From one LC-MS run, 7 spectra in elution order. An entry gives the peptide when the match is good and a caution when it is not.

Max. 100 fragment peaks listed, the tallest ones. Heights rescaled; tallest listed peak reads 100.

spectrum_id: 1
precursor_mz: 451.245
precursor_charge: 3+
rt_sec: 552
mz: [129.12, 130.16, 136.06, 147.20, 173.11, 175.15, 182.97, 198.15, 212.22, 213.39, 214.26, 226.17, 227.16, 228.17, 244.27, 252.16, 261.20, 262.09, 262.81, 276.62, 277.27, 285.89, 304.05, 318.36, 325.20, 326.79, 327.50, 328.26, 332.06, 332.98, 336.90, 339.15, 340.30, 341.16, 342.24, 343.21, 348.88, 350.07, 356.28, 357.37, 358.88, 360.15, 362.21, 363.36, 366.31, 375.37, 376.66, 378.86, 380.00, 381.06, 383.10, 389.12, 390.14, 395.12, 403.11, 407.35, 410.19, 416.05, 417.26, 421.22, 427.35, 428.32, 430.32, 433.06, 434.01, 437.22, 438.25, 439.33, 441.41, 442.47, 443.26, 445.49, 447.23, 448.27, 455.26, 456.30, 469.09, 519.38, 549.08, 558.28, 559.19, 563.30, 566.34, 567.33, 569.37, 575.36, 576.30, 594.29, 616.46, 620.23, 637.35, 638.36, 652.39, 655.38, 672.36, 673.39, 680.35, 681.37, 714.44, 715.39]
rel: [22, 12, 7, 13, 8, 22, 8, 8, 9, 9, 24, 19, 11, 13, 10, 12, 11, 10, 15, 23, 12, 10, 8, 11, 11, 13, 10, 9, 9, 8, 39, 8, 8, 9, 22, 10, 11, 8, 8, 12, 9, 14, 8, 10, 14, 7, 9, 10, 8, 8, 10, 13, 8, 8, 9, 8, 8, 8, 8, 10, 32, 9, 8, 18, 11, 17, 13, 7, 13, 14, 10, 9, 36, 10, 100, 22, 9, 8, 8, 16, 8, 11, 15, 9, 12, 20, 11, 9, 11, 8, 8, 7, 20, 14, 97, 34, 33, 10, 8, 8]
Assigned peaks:
- 175.15: y1 +R
- 360.15: y3 +GQ
- 447.23: y4 +S
- 575.36: y5 +Q
- 672.36: y6 +P
- 336.90: y6^2+
- 228.17: b2 +AR
- 342.24: b3 +N
- 455.26: b4 +L
- 680.35: b6 +PQ
- 558.28: y5-NH3
- 325.20: b3-NH3
- 448.27: y4 isotope
- 456.30: b4 isotope
- 559.19: y5-NH3 isotope
- 673.39: y6 isotope
- 681.37: b6 isotope
Leading candidate: ARNLPQPQSGQR (99%)
Modified residues: none
Cleavages seen: 8 of 11
Residues the ladder does not order: A1-R2, P5-Q6, G10-Q11

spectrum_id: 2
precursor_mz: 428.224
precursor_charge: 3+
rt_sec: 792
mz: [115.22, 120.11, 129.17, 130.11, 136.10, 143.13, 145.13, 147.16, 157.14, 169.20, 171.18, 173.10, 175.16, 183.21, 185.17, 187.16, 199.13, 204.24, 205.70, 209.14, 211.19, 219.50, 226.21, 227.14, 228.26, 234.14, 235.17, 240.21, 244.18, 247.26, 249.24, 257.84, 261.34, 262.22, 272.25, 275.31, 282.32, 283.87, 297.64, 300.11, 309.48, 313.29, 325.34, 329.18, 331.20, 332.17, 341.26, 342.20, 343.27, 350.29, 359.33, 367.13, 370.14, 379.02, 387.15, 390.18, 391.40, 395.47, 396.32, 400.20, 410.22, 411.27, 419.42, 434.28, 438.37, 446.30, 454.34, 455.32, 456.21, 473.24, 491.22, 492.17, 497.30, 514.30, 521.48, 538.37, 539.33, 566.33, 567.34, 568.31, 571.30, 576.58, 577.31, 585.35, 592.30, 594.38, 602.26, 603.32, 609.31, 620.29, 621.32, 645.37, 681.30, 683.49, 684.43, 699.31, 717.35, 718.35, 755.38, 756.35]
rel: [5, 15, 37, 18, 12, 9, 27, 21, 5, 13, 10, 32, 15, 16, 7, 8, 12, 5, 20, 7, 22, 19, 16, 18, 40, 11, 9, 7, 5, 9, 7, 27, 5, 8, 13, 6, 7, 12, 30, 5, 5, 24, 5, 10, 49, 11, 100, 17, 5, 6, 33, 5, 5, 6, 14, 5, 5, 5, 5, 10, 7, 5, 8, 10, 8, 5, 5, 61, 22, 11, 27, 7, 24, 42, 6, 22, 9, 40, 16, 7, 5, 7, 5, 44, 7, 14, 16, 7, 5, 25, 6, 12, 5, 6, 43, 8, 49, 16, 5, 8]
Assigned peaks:
- 147.16: y1 +K
- 234.14: y2 +S
- 331.20: y3 +P
- 434.28: y4 +C
- 491.22: y5 +G
- 620.29: y6 +E
- 717.35: y7 +P
- 359.33: y7^2+
- 228.26: b2 +AR
- 341.26: b3 +L
- 171.18: b3^2+
- 438.37: b4 +P
- 566.33: b5 +Q
- 283.87: b5^2+
- 129.17: y1-H2O
- 473.24: y5-H2O
- 645.37: b6-H2O
- 313.29: a3
- 538.37: a5
- 492.17: y5 isotope
- 567.34: b5 isotope
- 621.32: y6 isotope
- 718.35: y7 isotope
Leading candidate: ARLPQPEGCPSK (99%)
Modified residues: none
Cleavages seen: 10 of 11
Source protein: Inactive tyrosine-protein kinase 7 (Ptk7, Q8BKG3)
Residues: 1016-1027
Residues the ladder does not order: A1-R2

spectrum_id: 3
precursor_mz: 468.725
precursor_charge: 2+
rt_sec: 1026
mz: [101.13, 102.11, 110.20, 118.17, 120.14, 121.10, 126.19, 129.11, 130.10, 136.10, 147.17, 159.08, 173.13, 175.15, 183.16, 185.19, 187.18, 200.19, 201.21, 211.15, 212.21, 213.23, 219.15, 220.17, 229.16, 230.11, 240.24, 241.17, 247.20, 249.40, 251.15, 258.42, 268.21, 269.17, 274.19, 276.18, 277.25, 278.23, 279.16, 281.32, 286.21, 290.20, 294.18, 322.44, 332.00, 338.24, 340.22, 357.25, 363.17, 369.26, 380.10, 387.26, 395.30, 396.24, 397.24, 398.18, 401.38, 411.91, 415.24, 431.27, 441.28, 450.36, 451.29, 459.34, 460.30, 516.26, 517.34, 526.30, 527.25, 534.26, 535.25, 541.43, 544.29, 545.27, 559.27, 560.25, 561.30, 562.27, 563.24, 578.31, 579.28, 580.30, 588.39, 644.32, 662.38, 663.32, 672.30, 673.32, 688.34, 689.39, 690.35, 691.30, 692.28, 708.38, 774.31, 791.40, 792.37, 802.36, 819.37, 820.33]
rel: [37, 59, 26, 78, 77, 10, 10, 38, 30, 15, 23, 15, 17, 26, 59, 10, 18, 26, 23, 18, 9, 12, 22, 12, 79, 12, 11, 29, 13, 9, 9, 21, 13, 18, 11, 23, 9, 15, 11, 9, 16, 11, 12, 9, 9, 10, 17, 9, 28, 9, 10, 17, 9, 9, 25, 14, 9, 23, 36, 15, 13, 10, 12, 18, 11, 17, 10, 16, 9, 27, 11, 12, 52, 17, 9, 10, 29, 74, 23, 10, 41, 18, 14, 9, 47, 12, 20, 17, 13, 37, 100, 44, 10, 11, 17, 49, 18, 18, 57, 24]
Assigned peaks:
- 118.17: y1 +V
- 247.20: y2 +E
- 286.21: b2 +ER
- 415.24: b3 +E
- 562.27: b4 +F
- 690.35: b5 +Q
- 819.37: b6 +E
- 357.25: y3-H2O
- 268.21: b2-H2O
- 269.17: b2-NH3
- 397.24: b3-H2O
- 544.29: b4-H2O
- 672.30: b5-H2O
- 802.36: b6-NH3
- 102.11: a1
- 387.26: a3
- 120.14: imm. F
- 563.24: b4 isotope
- 691.30: b5 isotope
- 820.33: b6 isotope
Leading candidate: EREFQEV (75%)

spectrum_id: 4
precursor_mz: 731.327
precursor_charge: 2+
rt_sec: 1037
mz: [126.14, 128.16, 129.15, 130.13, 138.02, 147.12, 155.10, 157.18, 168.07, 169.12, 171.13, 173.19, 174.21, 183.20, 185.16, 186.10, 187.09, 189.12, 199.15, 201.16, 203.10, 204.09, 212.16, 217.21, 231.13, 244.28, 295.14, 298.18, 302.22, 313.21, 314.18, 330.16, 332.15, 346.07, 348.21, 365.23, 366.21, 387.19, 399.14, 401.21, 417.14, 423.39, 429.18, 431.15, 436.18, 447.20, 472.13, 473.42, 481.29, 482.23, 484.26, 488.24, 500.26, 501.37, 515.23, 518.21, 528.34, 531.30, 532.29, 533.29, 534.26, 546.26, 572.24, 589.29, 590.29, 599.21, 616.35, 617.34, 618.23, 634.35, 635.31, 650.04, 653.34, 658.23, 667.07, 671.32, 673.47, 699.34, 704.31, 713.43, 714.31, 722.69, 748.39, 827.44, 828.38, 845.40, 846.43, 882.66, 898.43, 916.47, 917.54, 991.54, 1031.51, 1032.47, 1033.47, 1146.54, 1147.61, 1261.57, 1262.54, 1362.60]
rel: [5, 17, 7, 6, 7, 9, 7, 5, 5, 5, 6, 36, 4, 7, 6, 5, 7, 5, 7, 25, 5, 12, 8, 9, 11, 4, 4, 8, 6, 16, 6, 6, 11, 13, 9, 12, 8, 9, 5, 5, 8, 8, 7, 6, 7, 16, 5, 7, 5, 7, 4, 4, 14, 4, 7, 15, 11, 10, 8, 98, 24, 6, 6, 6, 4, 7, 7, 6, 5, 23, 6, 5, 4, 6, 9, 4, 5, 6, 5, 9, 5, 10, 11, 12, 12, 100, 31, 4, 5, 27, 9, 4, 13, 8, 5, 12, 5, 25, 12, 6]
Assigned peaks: -
Leading candidate: not identified

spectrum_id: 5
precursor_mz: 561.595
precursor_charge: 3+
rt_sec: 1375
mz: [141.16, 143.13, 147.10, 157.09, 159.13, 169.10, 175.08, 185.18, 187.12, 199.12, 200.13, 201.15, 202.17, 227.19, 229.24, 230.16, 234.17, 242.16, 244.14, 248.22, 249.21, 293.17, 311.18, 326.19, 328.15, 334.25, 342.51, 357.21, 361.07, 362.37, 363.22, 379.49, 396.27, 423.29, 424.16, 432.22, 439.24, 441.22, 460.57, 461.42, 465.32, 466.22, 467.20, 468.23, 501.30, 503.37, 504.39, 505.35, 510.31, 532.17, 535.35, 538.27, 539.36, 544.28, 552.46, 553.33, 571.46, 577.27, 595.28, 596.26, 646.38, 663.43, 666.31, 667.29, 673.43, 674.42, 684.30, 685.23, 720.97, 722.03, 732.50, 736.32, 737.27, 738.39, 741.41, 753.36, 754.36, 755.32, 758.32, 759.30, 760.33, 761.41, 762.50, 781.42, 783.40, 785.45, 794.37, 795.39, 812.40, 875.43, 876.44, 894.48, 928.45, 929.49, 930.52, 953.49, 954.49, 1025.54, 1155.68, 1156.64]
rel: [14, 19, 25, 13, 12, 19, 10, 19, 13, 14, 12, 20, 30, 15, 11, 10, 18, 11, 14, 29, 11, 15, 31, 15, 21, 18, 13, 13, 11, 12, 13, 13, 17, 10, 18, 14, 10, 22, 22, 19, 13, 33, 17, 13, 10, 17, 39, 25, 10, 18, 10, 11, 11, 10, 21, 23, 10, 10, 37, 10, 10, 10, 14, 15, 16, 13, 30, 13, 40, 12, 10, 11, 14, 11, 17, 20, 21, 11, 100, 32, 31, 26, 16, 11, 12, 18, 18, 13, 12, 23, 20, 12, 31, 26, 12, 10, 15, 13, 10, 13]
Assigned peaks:
- 147.10: y1 +K
- 234.17: y2 +S
- 363.22: y3 +E
- 466.22: y4 +C
- 595.28: y5 +E
- 758.32: y6 +Y
- 928.45: y8 +GI
- 328.15: b3 +QAQ
- 441.22: b4 +L
- 684.30: b6 +QD
- 812.40: b8 +AG
- 577.27: y5-H2O
- 311.18: b3-NH3
- 666.31: b6-H2O
- 667.29: b6-NH3
- 596.26: y5 isotope
- 685.23: b6 isotope
- 759.30: y6 isotope
Leading candidate: QAQLQDAGIYECESK (99%)
Modified residues: none
Cleavages seen: 11 of 14
Source protein: Vascular cell adhesion protein 1 (Vcam1, P29533)
Residues: 657-671
Residues the ladder does not order: Q1-Q3, Q5-D6

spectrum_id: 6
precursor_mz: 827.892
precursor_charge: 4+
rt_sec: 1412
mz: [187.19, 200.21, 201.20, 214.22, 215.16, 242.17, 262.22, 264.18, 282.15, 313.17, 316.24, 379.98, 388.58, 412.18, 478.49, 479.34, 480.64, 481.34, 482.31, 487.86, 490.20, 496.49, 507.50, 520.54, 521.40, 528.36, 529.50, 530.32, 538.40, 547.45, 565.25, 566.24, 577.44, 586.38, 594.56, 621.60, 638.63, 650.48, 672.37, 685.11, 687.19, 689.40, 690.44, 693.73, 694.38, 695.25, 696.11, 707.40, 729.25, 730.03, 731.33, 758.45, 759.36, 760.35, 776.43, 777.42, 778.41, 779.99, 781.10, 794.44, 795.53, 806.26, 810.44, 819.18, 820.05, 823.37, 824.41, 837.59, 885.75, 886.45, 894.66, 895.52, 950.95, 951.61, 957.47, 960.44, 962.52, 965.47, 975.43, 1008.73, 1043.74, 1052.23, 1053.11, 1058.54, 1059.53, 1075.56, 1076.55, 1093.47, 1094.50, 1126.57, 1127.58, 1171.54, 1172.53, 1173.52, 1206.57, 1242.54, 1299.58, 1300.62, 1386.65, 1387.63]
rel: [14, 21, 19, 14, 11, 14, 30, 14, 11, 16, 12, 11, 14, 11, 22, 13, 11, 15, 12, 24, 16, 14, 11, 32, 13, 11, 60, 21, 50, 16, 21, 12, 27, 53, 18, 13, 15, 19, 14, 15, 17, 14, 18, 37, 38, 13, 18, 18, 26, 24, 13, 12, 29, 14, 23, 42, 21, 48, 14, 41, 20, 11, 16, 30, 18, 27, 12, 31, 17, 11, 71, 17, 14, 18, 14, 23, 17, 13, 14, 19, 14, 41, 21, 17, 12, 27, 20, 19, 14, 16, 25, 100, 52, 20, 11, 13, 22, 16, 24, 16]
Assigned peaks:
- 262.22: y2 +SR
- 565.25: y5 +SSE
- 694.38: y6 +E
- 823.37: y7 +E
- 412.18: y7^2+
- 960.44: y8 +H
- 1171.54: y10 +PN
- 586.38: y10^2+
- 1242.54: y11 +A
- 1299.58: y12 +G
- 650.48: y12^2+
- 1386.65: y13 +S
- 779.99: y15^2+ +TA
- 837.59: y16^2+ +D
- 894.66: y17^2+ +N
- 950.95: y18^2+ +I
- 1008.73: y19^2+ +D
- 1052.23: y20^2+ +S
- 242.17: b2 +QL
- 707.40: b7
- 794.44: b8 +S
- 547.45: b11^2+ +PTT
- 282.15: b3-NH3
- 689.40: b7-H2O
- 690.44: b7-NH3
- 776.43: b8-H2O
- 777.42: b8-NH3
- 1075.56: b11-H2O
- 214.22: a2
- 695.25: y6 isotope
- 778.41: b8-NH3 isotope
- 795.53: b8 isotope
- 824.41: y7 isotope
- 1172.53: y10 isotope
- 1300.62: y12 isotope
- 1387.63: y13 isotope
Leading candidate: QLGAHSLSPTTLSDINDTASGAPNHEESSESR (90%)
Modified residues: none
Cleavages seen: 19 of 31
Source protein: Macrophage-stimulating protein receptor (Mst1r, Q62190)
Residues: 990-1021
Residues the ladder does not order: Q1-L2, G3-L7, P9-T11, T18-A19, P23-N24, S28-E30, S31-R32

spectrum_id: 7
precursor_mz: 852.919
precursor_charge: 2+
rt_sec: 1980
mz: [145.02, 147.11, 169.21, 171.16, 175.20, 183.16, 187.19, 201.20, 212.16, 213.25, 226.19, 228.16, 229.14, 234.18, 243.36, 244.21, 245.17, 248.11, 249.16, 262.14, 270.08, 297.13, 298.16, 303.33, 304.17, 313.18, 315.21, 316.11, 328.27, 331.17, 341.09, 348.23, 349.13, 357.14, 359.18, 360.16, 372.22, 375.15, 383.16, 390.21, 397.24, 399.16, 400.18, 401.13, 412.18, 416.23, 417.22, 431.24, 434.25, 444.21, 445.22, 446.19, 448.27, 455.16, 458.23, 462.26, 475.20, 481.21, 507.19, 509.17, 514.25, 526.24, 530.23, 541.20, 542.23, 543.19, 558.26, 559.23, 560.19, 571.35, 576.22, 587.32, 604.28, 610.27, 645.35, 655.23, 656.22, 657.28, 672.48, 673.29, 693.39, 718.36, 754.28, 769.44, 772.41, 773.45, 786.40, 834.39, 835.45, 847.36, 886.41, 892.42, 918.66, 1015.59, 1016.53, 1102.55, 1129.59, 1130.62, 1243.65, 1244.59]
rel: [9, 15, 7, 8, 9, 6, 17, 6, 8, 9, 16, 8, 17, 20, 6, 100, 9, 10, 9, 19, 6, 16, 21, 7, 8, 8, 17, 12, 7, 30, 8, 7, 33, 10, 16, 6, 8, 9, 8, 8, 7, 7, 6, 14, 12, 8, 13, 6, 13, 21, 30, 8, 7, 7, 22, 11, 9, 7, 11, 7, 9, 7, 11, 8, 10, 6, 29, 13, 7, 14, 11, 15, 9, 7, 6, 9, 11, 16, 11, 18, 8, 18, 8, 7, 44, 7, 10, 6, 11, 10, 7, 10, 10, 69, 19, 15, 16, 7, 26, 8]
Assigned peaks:
- 147.11: y1 +K
- 244.21: y2 +P
- 359.18: y3 +D
- 458.23: y4 +V
- 571.35: y5 +I
- 718.36: y6 +F
- 847.36: y7 +E
- 1015.59: y9 +PA
- 1129.59: y10 +N
- 1243.65: y11 +N
- 145.02: b2 +SG
- 248.11: b3 +C
- 349.13: b4 +T
- 462.26: b5 +I
- 576.22: b6 +N
- 226.19: y2-H2O
- 331.17: b4-H2O
- 444.21: b5-H2O
- 558.26: b6-H2O
- 673.29: b7-NH3
- 769.44: b8-H2O
- 434.25: a5
- 1016.53: y9 isotope
- 1130.62: y10 isotope
- 1244.59: y11 isotope
Leading candidate: SGCTINNPAEFIVDPK (99%)
Modified residues: none
Cleavages seen: 13 of 15
Source protein: Filamin-B (Flnb, Q80X90)
Residues: 658-673
Residues the ladder does not order: S1-G2, P8-A9

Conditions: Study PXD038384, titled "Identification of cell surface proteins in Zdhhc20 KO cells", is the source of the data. In terms of species, the sample is from Mus musculus. ZDHHC20, a palmitoyl transferase found in an shRNA screen to promote the metastatic outgrowth of pancreatic cancer cells, was knocked out by CRISPR/Cas9 in mouse pancreatic cancer cells. The cell surface proteome of the knockout cells was compared with that of the parental cells. The proteins underwent trypsin digestion. The measurements used Orbitrap Fusion Lumos as the mass spectrometer and HCD for fragmentation. Low-resolution MS/MS; allow 0.5 m/z on fragment masses.